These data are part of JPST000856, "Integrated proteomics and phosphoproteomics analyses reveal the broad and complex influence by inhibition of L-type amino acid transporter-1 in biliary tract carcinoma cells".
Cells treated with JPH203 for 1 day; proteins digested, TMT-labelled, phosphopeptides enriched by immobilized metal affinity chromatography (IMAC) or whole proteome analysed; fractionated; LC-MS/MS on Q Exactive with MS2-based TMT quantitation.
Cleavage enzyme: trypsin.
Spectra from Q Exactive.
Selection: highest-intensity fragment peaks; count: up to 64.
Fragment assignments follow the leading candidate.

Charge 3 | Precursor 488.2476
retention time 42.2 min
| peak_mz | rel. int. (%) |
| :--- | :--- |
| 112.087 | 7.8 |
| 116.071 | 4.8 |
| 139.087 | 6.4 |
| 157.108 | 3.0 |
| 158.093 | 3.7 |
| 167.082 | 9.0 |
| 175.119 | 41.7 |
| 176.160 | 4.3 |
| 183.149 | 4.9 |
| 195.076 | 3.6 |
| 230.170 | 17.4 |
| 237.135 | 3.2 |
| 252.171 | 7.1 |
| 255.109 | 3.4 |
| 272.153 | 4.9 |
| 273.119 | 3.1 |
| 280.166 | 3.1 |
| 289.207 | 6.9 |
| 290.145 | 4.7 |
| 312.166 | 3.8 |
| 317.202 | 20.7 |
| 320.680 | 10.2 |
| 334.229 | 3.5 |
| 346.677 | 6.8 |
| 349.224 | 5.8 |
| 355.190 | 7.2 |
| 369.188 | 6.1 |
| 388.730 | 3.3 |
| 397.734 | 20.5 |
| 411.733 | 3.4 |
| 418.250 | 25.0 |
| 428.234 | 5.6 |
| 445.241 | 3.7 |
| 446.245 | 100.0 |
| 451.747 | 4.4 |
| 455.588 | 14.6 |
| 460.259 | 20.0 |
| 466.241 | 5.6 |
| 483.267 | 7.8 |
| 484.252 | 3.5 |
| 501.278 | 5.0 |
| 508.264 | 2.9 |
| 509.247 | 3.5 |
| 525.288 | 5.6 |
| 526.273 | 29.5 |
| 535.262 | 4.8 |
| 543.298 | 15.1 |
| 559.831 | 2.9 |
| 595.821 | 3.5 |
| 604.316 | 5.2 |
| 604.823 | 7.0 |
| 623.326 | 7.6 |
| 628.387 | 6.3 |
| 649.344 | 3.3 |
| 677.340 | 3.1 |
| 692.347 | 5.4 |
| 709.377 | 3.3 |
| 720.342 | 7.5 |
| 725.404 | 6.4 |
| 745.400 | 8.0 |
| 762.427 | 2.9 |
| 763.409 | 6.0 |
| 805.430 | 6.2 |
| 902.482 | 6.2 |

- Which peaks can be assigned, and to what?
  175.119 is y(1)+, 290.145 is y(2)+, 272.153 is y(4)++, 320.680 is y(5)++, 509.247 is y(8)++, 317.202 is b(1)+, 446.245 is b(2)+, 543.298 is b(3)+, 157.108 is y(1)-H2O+, 158.093 is y(1)-NH3+, 273.119 is y(2)-NH3+, 526.273 is y(4)-NH3+, 623.326 is y(5)-NH3+, 312.166 is y(5)-NH3++, 709.377 is y(6)-H3PO4+, 355.190 is y(6)-H3PO4++, 411.733 is y(7)-H3PO4++, 460.259 is y(8)-H3PO4++, 428.234 is b(2)-H2O+, 525.288 is b(3)-H2O+, 725.404 is b(5)-H3PO4+, 595.821 is b(9)-H3PO4++, 289.207 is a(1)+, 418.250 is a(2)+, 455.588 is precursor-H3PO4+++, 369.188 is int(PRD), 466.241 is int(PPRD), 112.087 is R-NH3 immonium, 230.170 is whole tag

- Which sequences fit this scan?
  (tmt)-SEPIS(ph)PPRDR
Confidence in the match: high

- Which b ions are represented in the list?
  b1, b2 and b3.

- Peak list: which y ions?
  y1, y2, y4, y5 and y8.

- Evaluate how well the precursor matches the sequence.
  Since the calculated m/z is 488.2466, the error works out to +2.0 ppm.

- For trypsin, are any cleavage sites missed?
  1, on the C-terminal side of R8.